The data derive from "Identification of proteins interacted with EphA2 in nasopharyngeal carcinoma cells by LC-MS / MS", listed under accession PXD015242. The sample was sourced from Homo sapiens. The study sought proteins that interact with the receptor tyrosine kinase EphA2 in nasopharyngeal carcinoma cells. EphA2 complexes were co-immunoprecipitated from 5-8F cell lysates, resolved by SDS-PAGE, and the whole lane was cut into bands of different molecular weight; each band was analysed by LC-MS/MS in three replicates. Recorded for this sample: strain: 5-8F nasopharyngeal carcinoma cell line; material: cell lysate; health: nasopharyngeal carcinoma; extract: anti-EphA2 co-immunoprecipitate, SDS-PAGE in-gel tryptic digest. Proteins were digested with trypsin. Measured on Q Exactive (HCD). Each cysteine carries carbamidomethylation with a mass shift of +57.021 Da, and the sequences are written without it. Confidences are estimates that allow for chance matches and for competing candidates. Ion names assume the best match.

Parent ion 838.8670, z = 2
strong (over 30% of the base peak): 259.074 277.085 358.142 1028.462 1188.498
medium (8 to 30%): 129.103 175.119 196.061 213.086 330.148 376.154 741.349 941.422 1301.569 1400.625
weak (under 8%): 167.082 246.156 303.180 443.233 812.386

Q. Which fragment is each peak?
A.
m/z 1188.498: y10
m/z 259.074: b2-H2O
m/z 277.085: b2
m/z 358.142: b3-H2O
m/z 1028.462: y9
m/z 376.154: b3
m/z 1301.569: y11
m/z 741.349: y6
m/z 941.422: y8
m/z 1400.625: y12
m/z 175.119: y1
m/z 213.086: b2-CH4SO
m/z 303.180: y2
m/z 812.386: y7

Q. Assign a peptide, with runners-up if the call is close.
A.
1. EM(ox)VICSEASSTYQR	99%

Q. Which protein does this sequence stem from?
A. Transcriptional repressor NF-X1 (NFX1, Q12986), residues 897 to 910.

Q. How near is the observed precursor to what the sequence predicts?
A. We calculate m/z 838.8664, so the error is +0.8 ppm.

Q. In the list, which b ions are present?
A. b2 and b3.